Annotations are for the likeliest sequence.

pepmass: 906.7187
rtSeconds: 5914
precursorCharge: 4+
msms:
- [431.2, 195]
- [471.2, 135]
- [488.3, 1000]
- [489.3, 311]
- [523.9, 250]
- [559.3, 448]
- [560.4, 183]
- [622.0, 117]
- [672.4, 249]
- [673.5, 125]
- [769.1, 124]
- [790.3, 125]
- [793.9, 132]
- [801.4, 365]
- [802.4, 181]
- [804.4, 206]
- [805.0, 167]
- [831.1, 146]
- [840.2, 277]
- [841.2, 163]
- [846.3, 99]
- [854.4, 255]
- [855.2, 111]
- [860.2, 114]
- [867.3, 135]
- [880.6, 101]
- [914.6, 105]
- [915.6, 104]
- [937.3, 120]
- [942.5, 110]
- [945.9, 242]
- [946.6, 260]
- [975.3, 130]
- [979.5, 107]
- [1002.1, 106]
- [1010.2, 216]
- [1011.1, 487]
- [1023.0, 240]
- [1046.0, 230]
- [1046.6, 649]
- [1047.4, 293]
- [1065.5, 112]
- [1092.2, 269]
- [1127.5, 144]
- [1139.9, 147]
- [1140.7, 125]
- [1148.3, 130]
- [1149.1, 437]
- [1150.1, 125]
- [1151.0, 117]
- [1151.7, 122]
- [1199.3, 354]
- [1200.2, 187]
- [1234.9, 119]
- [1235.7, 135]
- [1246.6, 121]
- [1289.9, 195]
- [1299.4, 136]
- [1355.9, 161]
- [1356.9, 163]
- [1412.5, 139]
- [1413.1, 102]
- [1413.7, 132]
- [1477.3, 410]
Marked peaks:
  431.2 y_4
  488.3 y_5
  559.3 y_6
  672.4 y_7
  801.4 y_8
  914.6 y_9
  1289.9 y_24^2+
  790.3 b_7
  1046.6 b_11
  523.9 b_11^2+
  622.0 b_13^2+
  769.1 b_15^2+
  804.4 b_16^2+
  840.2 b_17^2+
  945.9 b_19^2+
  1092.2 b_21^2+
  1199.3 b_23^2+
  1234.9 b_24^2+
  1299.4 b_25^2+
  1355.9 b_26^2+
  1412.5 b_27^2+
  831.1 b_17-H2O^2+
  880.6 b_18-H2O^2+
  489.3 y_5 13C
  560.4 y_6 13C
  673.5 y_7 13C
  802.4 y_8 13C
  1047.4 b_11 13C
Assignment: GNYAERVGAGAPVYMAAVLEYLTAEILELAGNAAR - 99%
Chemical formula: C161H255N43O50S; Precursor neutral mass: 3622.846 Da; Order not shown by the fragments: G1-V7, G8-A11, P12-V13, Y14-M15, V18-L19, E20-Y21, L22-T23, N32-R35

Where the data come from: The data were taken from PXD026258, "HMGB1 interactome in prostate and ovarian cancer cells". The biological source of the sample is Homo sapiens. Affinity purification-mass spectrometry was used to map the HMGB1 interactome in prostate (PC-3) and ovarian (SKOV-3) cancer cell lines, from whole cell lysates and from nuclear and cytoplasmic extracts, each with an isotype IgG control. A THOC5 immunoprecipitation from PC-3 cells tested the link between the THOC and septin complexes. The sample: material: cancer cells. The protein sample was treated with trypsin for digestion. The peptide ions were fragmented by CID; the mass spectrometer was LTQ Orbitrap Velos. MS2 resolution: low (0.5 m/z tolerance).